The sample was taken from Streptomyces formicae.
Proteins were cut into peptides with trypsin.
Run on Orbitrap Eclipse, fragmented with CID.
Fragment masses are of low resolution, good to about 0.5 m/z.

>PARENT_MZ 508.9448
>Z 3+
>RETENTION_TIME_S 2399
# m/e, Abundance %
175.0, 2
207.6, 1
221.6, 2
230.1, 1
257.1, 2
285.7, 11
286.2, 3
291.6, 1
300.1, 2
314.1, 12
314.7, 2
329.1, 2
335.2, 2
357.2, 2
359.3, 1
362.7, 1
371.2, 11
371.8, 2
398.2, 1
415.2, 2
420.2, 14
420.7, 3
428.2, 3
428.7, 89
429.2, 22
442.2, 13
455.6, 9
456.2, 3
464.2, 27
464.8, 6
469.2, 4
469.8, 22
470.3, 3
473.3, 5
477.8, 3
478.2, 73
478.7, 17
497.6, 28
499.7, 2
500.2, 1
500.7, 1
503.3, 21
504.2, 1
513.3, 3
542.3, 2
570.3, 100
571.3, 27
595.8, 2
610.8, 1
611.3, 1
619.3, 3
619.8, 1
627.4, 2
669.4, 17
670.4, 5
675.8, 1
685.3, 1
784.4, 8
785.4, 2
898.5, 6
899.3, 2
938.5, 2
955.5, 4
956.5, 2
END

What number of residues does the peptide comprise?
The peptide is 11 residues long.

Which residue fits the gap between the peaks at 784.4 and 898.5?
Difference 114.1, in line with asparagine (N) (residue mass 114.0).

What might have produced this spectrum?
[TMTpro]-HANNDVPNAIR (confident)

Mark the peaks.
{"570.3": "y5", "428.7": "b5++", "478.2": "b6++", "571.3": "y5 isotope", "503.3": "precursor-H2O+++", "669.4": "y6", "420.2": "b5-NH3++ or b5-H2O++", "442.2": "b1", "314.1": "b3++", "285.7": "y5++", "371.2": "b4++", "784.4": "y7", "898.5": "y8", "670.4": "y6 isotope", "473.3": "y4", "955.5": "b6", "456.2": "y4-NH3", "619.3": "b9++", "513.3": "b2", "221.6": "b1++", "542.3": "y10++", "335.2": "y6++", "785.4": "y7 isotope", "175.0": "y1", "938.5": "b6-NH3", "956.5": "b6 isotope", "627.4": "b3", "899.3": "y8 isotope"}

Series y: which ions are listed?
y1, y4, y5, y6, y7, y8 and y10.

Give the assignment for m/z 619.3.
The m/z 619.3 peak is b9++, meaning the first 9 residues (HANNDVPNA), charge 2+.

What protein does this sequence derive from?
Circadian input-output histidine kinase CikA (KY5_5876, A0A291QHD3), residues 1507 to 1517.

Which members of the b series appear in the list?
b1, b2, b3, b4, b5, b6 and b9.